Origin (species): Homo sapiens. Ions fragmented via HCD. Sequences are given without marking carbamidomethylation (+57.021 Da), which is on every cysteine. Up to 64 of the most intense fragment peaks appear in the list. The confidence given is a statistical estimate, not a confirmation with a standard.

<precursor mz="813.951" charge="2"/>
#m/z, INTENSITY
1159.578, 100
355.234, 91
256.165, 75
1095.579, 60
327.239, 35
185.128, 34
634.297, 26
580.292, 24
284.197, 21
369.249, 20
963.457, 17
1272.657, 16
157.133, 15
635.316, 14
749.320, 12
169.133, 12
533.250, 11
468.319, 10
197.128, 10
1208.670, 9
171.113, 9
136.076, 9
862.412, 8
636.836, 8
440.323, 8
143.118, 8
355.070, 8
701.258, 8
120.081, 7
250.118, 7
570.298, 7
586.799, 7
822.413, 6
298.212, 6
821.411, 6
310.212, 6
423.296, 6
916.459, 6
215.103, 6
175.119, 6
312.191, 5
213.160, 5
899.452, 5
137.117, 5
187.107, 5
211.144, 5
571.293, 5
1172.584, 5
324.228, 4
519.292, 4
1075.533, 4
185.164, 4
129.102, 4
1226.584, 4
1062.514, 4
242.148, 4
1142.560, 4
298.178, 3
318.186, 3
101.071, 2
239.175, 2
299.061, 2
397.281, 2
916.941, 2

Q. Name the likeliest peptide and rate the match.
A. AIAVLPVTLDTPM(ox)NR
Match probability: 99%
Alternative assignments: none

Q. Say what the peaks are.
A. internal AV-CO = 143.118, a2 = 157.133, internal PV-CO = 169.133, internal AV = 171.113, y1 = 175.119, b2 = 185.128, internal VL-CO = 185.164, internal PV = 197.128, internal LP = 211.144, internal VL = 213.160, b3 = 256.165, internal IAV = 284.197, internal PVT = 298.178, internal VLP = 310.212, a4 = 327.239, b4 = 355.234, internal IAVL = 397.281, a5 = 440.323, b5 = 468.319, y4 = 533.250, y5-CH4SO = 570.298, y10-H2O++ = 571.293, y10++ = 580.292, y5 = 634.297, y11++ = 636.836, y6 = 749.320, y7 = 862.412, y8-CH4SO = 899.452, y8 = 963.457, y10-CH4SO = 1095.579, y10-NH3 = 1142.560, y10 = 1159.578, y11-CH4SO = 1208.670, y11 = 1272.657

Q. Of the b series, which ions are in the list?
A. b2, b3, b4 and b5.

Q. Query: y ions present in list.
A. y1, y4, y5, y6, y7, y8, y10 and y11.

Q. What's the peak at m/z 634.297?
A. m/z 634.297 = y5; the last 5 residues (TPMNR), charge 1+.